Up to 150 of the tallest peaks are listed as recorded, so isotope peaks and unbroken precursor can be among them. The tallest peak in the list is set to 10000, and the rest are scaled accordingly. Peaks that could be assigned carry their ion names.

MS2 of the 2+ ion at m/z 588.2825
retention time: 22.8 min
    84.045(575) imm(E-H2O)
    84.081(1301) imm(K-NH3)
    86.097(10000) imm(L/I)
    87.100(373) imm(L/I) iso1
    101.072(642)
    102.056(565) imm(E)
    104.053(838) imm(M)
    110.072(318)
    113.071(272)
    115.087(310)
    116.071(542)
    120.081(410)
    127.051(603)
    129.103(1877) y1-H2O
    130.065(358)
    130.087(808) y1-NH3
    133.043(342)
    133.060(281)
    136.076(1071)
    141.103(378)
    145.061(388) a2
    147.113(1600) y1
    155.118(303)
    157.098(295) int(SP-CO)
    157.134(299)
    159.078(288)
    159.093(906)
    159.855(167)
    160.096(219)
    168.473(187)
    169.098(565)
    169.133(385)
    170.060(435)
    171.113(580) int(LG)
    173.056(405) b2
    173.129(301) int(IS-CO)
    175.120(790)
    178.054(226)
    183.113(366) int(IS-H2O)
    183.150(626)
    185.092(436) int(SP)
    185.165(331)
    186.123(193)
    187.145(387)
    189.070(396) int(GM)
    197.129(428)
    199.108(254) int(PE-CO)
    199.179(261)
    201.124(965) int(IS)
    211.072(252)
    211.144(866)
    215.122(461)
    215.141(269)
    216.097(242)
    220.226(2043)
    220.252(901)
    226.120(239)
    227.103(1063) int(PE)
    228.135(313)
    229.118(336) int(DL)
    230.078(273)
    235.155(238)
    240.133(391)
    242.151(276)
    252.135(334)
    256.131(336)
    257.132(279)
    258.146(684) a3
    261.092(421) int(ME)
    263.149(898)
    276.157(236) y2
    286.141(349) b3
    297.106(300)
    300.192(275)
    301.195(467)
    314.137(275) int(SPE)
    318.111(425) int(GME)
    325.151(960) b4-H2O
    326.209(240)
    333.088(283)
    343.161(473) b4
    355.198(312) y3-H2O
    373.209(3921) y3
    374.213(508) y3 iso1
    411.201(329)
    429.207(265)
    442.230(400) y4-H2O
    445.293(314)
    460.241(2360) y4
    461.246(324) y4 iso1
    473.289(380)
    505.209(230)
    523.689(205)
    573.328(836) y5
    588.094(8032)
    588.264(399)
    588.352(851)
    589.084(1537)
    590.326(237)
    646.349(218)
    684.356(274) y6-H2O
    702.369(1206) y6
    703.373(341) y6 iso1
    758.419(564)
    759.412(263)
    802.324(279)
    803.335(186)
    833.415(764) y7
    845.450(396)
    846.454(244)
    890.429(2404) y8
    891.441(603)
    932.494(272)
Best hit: GDLGMEISPEK
Confidence: 99%
Not ruled out: -
PTMs: none | Formula: C49H82N12O19S | Error: -3.0 ppm | Intensity explained: 52% | Protein: Pyruvate kinase (PF3D7_0626800, C6KTA4) | Protein positions: 280-290

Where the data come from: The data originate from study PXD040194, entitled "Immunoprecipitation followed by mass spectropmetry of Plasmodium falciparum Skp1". Sampled organism(s): Plasmodium falciparum 3D7. Saponin-isolated asexual parasites lysed in NP-40 buffer; GFP-Trap immunoprecipitation; SDS elution, short-stacked SDS-PAGE band, in-gel trypsin digestion; LC-MS/MS on Q Exactive HF with HCD fragmentation; Proteome Discoverer/Sequest HT results. The digest was prepared with trypsin. Fragmentation was carried out by HCD, with Q Exactive HF as the instrument.